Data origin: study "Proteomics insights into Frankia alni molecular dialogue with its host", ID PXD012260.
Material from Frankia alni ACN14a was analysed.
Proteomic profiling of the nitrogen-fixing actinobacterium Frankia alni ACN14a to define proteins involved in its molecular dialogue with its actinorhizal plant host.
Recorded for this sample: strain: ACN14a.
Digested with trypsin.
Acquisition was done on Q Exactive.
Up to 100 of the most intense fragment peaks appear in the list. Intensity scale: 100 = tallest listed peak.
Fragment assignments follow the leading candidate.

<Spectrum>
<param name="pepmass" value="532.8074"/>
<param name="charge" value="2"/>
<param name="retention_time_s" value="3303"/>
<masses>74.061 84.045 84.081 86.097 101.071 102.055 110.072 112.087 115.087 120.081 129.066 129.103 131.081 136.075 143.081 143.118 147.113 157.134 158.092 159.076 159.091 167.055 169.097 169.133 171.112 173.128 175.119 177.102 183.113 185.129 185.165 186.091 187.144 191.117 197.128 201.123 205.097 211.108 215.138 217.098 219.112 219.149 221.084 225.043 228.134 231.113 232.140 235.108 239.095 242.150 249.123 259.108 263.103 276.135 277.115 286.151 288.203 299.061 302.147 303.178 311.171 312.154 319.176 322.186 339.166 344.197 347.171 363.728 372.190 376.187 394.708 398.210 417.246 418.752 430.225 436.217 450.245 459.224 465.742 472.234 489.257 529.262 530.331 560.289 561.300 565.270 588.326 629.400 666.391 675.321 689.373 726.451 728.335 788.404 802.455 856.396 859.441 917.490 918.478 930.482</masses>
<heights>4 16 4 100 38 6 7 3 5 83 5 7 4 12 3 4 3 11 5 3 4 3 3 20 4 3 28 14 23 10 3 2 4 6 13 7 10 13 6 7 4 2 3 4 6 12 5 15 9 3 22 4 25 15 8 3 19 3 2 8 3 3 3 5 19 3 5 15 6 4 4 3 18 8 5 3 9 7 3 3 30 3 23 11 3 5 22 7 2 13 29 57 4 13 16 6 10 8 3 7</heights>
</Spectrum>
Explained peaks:
| m/z | ion |
|---|---|
| 175.119 | y1 |
| 288.203 | y2 |
| 417.246 | y3 |
| 530.331 | y4 |
| 629.400 | y5 |
| 726.451 | y6 |
| 363.728 | y6++ |
| 211.108 | b2 |
| 339.166 | b3 |
| 436.217 | b4 |
| 158.092 | y1-NH3 |
| 418.752 | y7-H2O++ |
| 84.045 | a1 |
| 183.113 | a2 |
| 311.171 | a3 |
| 86.097 | Imm-L/I |
| 101.071 | Imm-Q |
| 102.055 | Imm-E |
| 112.087 | Imm-R-NH3 |
Possible peptides:
#1 [Gln->pyro-Glu]-QVQPVIELR - confident, 99%
PTMs: cyclisation to pyroglutamate on the N-terminus
Error: -2.2 ppm
Share of listed intensity explained: 37%
Protein match: Type 1 encapsulin shell protein (FRAAL4503, Q0RH88)
Residues: 72-80
Taxon: Frankia alni
Observed mass: 1063.600 Da
Order not fixed by the main ion series: Q1-V2
Looks chimeric with: FDLTVWAGR (2+, m/z 532.78): y2 232.140, b2 263.103, y3 303.178, b3 376.187, y4 489.257, y5 588.326, y6 689.373, y7 802.455, y8 917.490